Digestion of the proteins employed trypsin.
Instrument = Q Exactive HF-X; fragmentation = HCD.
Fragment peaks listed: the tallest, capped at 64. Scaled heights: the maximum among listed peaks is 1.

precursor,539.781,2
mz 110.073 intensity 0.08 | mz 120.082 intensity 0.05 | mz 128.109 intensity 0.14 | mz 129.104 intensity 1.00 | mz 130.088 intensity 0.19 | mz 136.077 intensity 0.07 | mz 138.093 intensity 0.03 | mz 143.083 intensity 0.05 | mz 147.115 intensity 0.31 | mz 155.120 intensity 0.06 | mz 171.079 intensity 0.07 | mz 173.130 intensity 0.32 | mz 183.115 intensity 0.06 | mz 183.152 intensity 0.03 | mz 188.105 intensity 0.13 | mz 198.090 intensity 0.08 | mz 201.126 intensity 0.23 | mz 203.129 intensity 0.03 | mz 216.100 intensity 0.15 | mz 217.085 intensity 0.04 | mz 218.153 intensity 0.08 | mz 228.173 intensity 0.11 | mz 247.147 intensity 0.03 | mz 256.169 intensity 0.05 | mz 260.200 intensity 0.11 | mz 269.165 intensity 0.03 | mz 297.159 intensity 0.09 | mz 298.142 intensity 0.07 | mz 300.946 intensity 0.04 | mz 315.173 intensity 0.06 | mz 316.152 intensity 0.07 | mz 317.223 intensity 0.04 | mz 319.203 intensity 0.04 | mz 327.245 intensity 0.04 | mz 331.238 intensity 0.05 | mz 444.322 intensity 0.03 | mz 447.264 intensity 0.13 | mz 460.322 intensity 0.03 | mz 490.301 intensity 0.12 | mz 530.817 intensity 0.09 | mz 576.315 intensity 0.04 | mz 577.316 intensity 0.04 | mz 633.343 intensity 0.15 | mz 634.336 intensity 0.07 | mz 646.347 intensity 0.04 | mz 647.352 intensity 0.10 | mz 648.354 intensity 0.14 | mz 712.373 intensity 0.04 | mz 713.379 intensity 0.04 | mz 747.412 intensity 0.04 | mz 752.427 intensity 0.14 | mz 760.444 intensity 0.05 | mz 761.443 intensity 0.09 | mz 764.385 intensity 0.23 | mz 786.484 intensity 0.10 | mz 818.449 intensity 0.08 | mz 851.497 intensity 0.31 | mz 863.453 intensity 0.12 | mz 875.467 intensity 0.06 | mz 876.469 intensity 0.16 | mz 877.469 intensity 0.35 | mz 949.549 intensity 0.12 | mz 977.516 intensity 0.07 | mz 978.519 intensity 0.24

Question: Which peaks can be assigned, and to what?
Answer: [(147.115, "y1"), (218.153, "y2"), (319.203, "y3"), (447.264, "y5"), (633.343, "y6"), (764.385, "y7"), (863.453, "y8"), (216.100, "b2"), (315.173, "b3"), (129.104, "y1-H2O"), (130.088, "y1-NH3"), (201.126, "y2-NH3"), (198.090, "b2-H2O"), (297.159, "b3-H2O"), (298.142, "b3-NH3"), (188.105, "a2")]

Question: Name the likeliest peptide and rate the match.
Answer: NTVMWGATAK
How sure: 0.99
Another precursor seems to contribute: KYENVLAIK [z=2] - y2 260.200, y3 331.238, y4 444.322, b6 747.412, y7 786.484, b7 818.449, y8 949.549